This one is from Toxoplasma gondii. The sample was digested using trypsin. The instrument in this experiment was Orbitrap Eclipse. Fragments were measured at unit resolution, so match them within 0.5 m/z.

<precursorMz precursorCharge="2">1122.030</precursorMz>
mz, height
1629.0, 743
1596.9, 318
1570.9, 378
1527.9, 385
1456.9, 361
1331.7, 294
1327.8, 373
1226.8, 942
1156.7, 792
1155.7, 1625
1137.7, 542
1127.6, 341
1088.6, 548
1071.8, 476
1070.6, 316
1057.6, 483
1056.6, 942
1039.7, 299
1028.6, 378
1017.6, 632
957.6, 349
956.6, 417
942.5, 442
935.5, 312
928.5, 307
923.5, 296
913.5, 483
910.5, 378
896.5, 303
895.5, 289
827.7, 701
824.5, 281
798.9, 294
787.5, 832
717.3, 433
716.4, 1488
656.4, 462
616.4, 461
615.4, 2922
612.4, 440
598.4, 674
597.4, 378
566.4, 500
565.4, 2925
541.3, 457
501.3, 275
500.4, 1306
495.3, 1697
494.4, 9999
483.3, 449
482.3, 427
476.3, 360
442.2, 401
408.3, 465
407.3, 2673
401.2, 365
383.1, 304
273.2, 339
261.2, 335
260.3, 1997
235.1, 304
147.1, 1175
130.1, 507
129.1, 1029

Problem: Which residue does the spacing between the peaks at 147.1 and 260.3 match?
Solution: Measured gap 113.2 versus residue mass 113.1: a match to leucine or isoleucine (L/I).

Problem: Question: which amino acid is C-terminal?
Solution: K, lysine.

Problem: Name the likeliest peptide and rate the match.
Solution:
  NGTKVDPDTGAVATEAC(+47.98)ASFLK (90%)

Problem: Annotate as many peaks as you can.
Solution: y4 at 494.4, y5 at 565.4, b6 at 615.4, y3 at 407.3, y2 at 260.3, y4 isotope at 495.3, b12 at 1155.7, y6 at 716.4, b5 at 500.4, y1 at 147.1, y1-H2O at 129.1, b11 at 1056.6, b13 at 1226.8, y7 at 787.5, b12 isotope at 1156.7, b6-NH3 at 598.4, y9 at 1017.6, y10 at 1088.6, b12-H2O at 1137.7, y5 isotope at 566.4, b11 isotope at 1057.6, y3 isotope at 408.3, b6 isotope at 616.4, b5-NH3 at 483.3, y6 isotope at 717.3, b5-H2O at 482.3, b16 at 1527.9, b6-H2O at 597.4, b9-H2O at 910.5, a11 at 1028.6, b14 at 1327.8, b4 at 401.2, b15 at 1456.9, b3 at 273.2, y10-H2O at 1070.6, b9 at 928.5, b11-NH3 at 1039.7, b5 isotope at 501.3

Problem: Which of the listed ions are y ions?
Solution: y1, y2, y3, y4, y5, y6, y7, y9 and y10.